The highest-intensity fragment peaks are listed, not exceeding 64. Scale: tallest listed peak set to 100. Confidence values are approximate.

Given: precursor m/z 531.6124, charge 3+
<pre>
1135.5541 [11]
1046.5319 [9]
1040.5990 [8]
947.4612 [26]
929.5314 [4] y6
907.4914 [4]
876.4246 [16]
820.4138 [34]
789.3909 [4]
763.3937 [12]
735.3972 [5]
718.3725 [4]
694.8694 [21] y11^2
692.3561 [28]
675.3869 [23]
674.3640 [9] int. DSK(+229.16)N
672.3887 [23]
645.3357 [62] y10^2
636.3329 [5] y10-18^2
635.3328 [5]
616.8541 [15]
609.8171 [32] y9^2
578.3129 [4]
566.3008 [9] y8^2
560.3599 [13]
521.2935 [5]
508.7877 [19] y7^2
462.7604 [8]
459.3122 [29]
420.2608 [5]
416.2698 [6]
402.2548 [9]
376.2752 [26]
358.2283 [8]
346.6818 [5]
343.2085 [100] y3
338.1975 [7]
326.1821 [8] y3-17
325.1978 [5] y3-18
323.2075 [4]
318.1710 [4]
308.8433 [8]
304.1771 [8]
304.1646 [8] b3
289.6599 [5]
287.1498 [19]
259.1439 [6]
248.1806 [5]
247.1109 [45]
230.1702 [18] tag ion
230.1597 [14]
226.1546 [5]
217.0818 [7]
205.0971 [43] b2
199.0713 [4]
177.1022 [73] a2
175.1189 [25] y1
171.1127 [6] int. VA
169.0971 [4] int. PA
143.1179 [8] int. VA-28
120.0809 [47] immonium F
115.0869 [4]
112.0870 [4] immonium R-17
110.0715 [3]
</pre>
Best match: GFVASDSK(+229.16)NDPAR
P(correct): 0.99
Modifications: a TMT 6/10/11-plex tag on K8
Formula: C65[13C]4H110N19[15N]O23
Theoretical neutral mass: 1591.8157 Da
Bonds covered: 8 of 12

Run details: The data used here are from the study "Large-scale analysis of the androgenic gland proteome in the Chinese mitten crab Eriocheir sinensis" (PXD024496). The sample derives from Eriocheir sinensis. Sample conditions: material: androgenic gland. The protein sample was treated with trypsin for digestion. MS2 spectra: HCD, acquired on Q Exactive HF.